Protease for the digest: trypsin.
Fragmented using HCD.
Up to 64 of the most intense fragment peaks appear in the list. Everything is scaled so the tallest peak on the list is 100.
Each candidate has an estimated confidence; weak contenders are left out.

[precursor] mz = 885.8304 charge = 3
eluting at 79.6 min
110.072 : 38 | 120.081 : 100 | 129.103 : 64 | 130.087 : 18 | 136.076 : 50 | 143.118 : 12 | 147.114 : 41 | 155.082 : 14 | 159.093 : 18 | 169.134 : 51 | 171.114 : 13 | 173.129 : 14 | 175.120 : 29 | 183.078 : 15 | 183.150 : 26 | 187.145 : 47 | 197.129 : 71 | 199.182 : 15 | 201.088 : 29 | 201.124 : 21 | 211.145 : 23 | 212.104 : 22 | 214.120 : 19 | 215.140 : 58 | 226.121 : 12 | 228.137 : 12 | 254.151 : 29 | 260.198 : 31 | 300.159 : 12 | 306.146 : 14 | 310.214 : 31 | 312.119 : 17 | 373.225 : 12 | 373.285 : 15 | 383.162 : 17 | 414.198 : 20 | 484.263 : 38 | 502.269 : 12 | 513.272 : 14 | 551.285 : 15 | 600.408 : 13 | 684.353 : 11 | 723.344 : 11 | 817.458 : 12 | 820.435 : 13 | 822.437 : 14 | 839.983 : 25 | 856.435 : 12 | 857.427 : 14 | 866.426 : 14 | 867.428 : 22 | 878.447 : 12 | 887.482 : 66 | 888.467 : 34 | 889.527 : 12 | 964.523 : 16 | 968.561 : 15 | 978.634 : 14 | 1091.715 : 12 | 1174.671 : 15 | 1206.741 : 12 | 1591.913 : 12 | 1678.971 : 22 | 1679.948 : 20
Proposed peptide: ITLSSFASAVSGGTGLDLHQLNIILK [high]
Mods: none
Error: +1.9 ppm
Share of listed intensity explained: 44%
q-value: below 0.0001
Neutral mass: 2654.469 Da
Order taken from the database: I1-T2, L3-A7, S8-A9, G12-L16, H19-L21, N22-I23
Peak annotations:
- y1, 147.114
- y2, 260.198
- y3, 373.285
- y3(2+), 187.145
- y5, 600.408
- y8, 978.634
- y9, 1091.715
- y10, 1206.741
- y15, 1591.913
- y16, 1678.971
- y16(2+), 839.983
- y17(2+), 889.527
- y19(2+), 968.561
- b2, 215.140
- b9, 878.447
- y1-H2O, 129.103
- y1-NH3, 130.087
- b2-H2O, 197.129
- b3-H2O, 310.214
- int SFA, 306.146
- imm. H, 110.072
- imm. F, 120.081